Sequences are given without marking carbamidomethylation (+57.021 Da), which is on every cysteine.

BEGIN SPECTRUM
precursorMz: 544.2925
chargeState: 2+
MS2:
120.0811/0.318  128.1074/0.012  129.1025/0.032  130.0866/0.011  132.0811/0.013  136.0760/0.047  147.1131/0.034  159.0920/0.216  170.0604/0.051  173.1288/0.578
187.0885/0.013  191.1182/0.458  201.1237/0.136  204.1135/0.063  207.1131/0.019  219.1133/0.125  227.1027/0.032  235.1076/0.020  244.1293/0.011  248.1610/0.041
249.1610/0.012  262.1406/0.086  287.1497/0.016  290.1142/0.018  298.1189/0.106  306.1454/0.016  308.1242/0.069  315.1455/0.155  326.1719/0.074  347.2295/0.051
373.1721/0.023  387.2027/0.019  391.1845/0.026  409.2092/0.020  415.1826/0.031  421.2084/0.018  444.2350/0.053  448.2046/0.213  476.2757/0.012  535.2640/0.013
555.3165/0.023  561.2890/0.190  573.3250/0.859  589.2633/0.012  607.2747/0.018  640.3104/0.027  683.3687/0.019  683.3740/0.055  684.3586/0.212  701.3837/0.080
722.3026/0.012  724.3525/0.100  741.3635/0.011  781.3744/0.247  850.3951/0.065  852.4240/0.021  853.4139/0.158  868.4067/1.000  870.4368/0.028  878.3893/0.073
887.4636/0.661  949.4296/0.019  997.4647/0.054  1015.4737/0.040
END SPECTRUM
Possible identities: {"TVWQPEVTK": "99%"}
Calculated monoisotopic mass: 1086.5710 Da; Intensity explained: 47%; Backbone bonds with an ion: 7 of 8; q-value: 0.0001; Species: Trichoplusia ni
Identified fragments: 129.1025 is y1-H2O, 130.0866 is y1-NH3, 147.1131 is y1, 159.0920 is imm. W, 173.1288 is a2, 201.1237 is b2, 227.1027 is PE internal, 248.1610 is y2, 287.1497 is WQ-CO internal, 315.1455 is WQ internal, 326.1719 is PEV internal, 347.2295 is y3, 387.2027 is b3, 444.2350 is y7++, 476.2757 is y4, 555.3165 is y5-H2O, 573.3250 is y5, 683.3740 is y6-H2O, 684.3586 is y6-NH3, 701.3837 is y6, 741.3635 is b6, 870.4368 is y7-NH3, 887.4636 is y7

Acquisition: Organisms in this study: Spodoptera frugiperda and Trichoplusia ni. Experimental condition: strain: High Five; material: cells; extract: tryptic peptides, high pH reversed-phase prefractionated; method: MaxQuant Andromeda peak list, HCD FTMS. Enzyme used for proteolysis: trypsin. Where isotope peaks gave a fragment's charge, it was converted to its singly charged m/z.